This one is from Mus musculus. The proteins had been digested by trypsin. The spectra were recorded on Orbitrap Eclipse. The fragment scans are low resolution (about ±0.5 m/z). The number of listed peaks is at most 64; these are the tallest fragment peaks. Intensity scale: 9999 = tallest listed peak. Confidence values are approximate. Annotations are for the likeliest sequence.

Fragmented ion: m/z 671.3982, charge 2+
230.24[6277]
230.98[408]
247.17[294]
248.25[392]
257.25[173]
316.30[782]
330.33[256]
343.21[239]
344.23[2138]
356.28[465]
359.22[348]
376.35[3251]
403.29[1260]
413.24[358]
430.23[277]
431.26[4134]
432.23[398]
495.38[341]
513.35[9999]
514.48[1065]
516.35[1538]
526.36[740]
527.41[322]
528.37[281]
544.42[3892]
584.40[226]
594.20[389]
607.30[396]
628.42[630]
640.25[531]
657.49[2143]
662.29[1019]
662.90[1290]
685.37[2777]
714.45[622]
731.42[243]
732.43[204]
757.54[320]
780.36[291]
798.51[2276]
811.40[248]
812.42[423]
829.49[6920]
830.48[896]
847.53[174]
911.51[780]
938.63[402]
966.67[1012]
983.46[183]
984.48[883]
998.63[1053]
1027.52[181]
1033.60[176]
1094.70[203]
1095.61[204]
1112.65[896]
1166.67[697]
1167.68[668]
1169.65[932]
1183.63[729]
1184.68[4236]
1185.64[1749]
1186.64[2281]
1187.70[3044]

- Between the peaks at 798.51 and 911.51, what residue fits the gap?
  Gap: 113.00 | Match: leucine or isoleucine (L/I) | Residue mass: 113.08

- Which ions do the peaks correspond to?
  376.35 = y1 +K(+229.16); 513.35 = y2 +H; 628.42 = y3 +D; 685.37 = y4 +G; 343.21 = y4^2+; 798.51 = y5 +I; 911.51 = y6 +I; 998.63 = y7 +S; 344.23 = b1 +(+229.16)-N; 431.26 = b2 +S; 544.42 = b3 +I; 657.49 = b4 +I; 714.45 = b5 +G; 829.49 = b6 +D; 966.67 = b7 +H; 359.22 = y1-NH3; 495.38 = y2-H2O; 413.24 = b2-H2O; 526.36 = b3-H2O; 811.40 = b6-H2O; 812.42 = b6-NH3; 316.30 = a1; 403.29 = a2; 516.35 = a3; 938.63 = a7; 662.29 = precursor-H2O^2+; 432.23 = b2 13C; 514.48 = y2 13C; 830.48 = b6 13C

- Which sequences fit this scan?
  * (+229.16)-NSIIGDHK(+229.16) [almost certain, 99%]

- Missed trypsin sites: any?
  None were missed.

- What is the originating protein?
  Meprin A subunit beta (Mep1b, Q61847), residues 63 to 70.

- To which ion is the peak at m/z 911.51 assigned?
  The m/z 911.51 peak is y6, meaning the last 6 residues (IIGDHK), charge 1+.

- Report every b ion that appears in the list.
  b1, b2, b3, b4, b5, b6 and b7.